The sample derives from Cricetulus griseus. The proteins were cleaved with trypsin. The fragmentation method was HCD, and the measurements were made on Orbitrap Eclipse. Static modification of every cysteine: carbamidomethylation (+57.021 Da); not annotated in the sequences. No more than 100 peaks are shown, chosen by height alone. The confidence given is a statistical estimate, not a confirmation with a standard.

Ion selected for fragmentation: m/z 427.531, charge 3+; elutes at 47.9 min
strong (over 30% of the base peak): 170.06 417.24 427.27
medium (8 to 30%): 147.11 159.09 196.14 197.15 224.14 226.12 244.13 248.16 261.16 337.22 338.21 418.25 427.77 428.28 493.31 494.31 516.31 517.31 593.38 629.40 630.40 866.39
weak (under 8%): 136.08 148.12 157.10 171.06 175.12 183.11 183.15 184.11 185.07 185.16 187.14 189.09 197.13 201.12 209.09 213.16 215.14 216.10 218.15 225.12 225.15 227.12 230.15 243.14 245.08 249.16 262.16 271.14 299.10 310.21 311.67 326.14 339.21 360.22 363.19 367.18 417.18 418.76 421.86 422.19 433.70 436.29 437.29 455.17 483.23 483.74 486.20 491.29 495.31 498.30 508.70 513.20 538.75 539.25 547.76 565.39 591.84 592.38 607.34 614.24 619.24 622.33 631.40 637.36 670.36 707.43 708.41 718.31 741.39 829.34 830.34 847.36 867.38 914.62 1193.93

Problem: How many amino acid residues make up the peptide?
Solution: Length: 10 residues.

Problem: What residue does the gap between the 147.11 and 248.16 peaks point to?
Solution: The gap amounts to 101.05; the matching residue is threonine (T) at residue mass 101.05.

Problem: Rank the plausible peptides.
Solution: WEVDEMKDTK (99%)

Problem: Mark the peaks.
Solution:
248.16  y2+
147.11  y1+
159.09  imm W
866.39  y7+
421.86  p-NH3+++
538.75  y9-H2O++
230.15  y2-H2O+
508.70  b8-NH3++
363.19  y3+
622.33  y5+
491.29  y4+
422.19  p-NH3+++ 13C
148.12  y1+ 13C
367.18  y6-H2O++
433.70  y7++
311.67  y5++
539.25  y9-H2O++ 13C
483.23  y8++
547.76  y9++
249.16  y2+ 13C